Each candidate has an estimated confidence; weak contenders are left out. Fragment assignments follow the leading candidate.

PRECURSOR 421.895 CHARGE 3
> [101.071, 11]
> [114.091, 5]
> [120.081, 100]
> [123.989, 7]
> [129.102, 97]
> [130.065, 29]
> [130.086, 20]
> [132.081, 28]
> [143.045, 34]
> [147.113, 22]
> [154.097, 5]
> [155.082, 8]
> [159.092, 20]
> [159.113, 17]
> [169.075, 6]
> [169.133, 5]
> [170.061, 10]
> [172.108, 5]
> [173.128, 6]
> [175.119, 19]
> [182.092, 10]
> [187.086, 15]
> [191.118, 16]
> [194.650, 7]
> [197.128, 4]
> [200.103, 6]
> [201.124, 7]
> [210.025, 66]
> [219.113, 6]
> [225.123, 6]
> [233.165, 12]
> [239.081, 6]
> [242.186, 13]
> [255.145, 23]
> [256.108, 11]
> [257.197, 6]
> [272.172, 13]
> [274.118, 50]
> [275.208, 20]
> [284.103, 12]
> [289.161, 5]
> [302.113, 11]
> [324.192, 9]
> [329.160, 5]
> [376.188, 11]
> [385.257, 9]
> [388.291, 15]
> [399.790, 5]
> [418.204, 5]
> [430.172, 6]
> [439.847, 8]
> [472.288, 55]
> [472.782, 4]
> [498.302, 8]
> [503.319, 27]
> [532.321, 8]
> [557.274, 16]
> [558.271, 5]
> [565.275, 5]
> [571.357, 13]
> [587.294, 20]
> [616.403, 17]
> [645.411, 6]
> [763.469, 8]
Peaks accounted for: 147.113 y(1), 275.208 y(2), 388.291 y(3), 194.650 y(3)^2+, 503.319 y(4), 616.403 y(5), 763.469 y(6), 302.113 b(2), 430.172 b(3), 129.102 y(1)-H2O, 130.086 y(1)-NH3, 257.197 y(2)-H2O, 472.782 y(8)-H2O^2+, 284.103 b(2)-H2O, 274.118 a(2), 376.188 int(FLD), 101.071 imm. Q, 120.081 imm. F, 159.092 imm. W
First choice: DWQAFLDLKK - 0.99
Molecular formula: C60H90N14O16

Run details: Source species: Homo sapiens. Experimental condition: material: ejaculated spermatozoa. Digestion: trypsin. The peptide ions were fragmented by HCD.